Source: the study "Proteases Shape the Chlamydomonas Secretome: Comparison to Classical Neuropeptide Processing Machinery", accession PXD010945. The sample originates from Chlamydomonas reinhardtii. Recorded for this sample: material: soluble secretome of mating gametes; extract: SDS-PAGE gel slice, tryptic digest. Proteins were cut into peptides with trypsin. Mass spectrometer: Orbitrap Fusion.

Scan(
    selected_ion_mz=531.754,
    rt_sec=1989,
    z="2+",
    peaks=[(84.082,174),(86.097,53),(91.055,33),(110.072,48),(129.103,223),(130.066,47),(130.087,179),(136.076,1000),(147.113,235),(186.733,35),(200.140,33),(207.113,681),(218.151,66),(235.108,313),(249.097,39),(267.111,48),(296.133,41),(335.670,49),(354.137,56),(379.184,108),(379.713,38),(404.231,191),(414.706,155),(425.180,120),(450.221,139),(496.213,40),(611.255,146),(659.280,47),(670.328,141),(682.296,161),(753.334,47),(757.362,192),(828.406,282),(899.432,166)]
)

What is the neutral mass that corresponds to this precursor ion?
Taking the proton mass 1.00728 off the m/z and then multiplying by 2 gives 1061.493 Da.

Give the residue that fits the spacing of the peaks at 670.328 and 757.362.
Gap 87.034: serine (S), residue mass 87.032.

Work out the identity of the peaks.
y1 147.11
y2 218.15
y3 404.23
y5 670.33
y5^2+ 335.67
y6 757.36
y6^2+ 379.18
y7 828.41
y7^2+ 414.71
y8 899.43
y8^2+ 450.22
b2 235.11
b6 659.28
y1-H2O 129.10
y1-NH3 130.09
y2-H2O 200.14
a2 207.11
internal-HE-H2O 249.10
internal-HE 267.11
internal-ASHE 425.18
Imm-K-NH3 84.08
Imm-H 110.07
Imm-Y 136.08

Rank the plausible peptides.
YAASHEWAK
Match probability: 99%
Also possible: none